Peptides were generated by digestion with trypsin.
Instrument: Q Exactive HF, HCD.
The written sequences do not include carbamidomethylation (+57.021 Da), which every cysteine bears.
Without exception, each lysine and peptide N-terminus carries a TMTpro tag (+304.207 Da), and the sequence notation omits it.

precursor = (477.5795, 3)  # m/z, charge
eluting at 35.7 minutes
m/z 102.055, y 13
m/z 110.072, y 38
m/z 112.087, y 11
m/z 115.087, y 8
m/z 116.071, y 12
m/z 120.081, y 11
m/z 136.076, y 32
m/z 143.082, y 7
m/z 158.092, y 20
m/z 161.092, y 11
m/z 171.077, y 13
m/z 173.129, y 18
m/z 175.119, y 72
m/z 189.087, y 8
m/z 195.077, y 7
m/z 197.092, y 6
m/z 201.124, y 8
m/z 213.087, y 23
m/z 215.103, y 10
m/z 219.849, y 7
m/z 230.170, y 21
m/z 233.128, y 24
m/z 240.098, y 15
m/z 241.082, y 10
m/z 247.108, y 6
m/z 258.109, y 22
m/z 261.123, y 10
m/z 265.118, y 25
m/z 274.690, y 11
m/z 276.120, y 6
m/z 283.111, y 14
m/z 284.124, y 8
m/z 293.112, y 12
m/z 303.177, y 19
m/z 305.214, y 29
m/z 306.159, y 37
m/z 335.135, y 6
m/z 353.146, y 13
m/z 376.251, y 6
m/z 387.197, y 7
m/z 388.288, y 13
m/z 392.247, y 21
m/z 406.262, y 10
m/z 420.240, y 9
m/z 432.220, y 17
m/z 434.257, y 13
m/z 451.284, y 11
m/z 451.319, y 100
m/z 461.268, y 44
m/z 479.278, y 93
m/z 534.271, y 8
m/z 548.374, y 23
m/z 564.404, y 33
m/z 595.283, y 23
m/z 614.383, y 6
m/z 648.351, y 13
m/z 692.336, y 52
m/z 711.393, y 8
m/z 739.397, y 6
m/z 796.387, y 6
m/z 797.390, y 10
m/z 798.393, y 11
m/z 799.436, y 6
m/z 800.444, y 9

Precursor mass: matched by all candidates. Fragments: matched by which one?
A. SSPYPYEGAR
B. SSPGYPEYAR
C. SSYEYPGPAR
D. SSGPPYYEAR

SSPYPYEGAR, option A. The matched b and y ions number 8 for A, 4 for B, 3 for C and 4 for D.

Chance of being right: 99%
Fragment ions: [(102.055, "immonium E"), (112.087, "immonium R-NH3"), (136.076, "immonium Y"), (158.092, "y1-NH3"), (175.119, "y1"), (240.098, "int. EGA-H2O"), (258.109, "int. EGA"), (303.177, "y3"), (305.214, "tag ion"), (392.247, "b1"), (432.220, "y4"), (451.284, "a2"), (461.268, "b2-H2O"), (479.278, "b2"), (595.283, "y5"), (692.336, "y6"), (739.397, "b4")]